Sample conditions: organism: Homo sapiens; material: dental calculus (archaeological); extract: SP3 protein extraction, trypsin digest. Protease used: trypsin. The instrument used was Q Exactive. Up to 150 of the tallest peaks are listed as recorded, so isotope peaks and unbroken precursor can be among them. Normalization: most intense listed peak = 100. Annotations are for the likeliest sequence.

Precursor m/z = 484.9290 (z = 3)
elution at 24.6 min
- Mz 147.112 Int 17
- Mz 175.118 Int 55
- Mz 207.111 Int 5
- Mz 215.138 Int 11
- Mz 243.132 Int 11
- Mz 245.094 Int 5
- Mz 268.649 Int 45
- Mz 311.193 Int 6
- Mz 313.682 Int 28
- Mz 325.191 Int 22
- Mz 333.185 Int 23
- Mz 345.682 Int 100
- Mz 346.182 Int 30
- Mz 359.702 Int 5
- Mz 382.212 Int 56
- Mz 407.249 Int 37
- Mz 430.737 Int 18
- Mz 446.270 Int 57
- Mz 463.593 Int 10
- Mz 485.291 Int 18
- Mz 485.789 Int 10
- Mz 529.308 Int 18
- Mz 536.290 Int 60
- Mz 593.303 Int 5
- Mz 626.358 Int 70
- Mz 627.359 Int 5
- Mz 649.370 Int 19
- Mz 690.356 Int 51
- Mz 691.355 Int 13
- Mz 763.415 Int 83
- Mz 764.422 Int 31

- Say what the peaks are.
  y1 (175.118), int(EL-CO) (215.138), int(EL) (243.132), int(PM[Oxidation]) (245.094), b4++ (268.649), y6-CH4SO++ (313.682), b5++ (325.191), y3 (333.185), y6++ (345.682), y6++ isotope (346.182), b6++ (382.212), b3 (407.249), b7++ (430.737), y4 (446.270), parent-CH4SO+++ (463.593), y5-CH4SO (529.308), b4 (536.290), y5 (593.303), y6-CH4SO (626.358), y6-CH4SO isotope (627.359), b5 (649.370), y6 (690.356), y6 isotope (691.355), b6 (763.415), b6 isotope (764.422)

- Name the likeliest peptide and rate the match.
  RLHELNPM[Oxidation]LGTR
Conf.: very high, 99%
Not ruled out: none close

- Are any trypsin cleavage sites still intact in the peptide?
  Count: 1. Location: after R1.

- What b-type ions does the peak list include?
  b3, b4, b5, b6 and b7.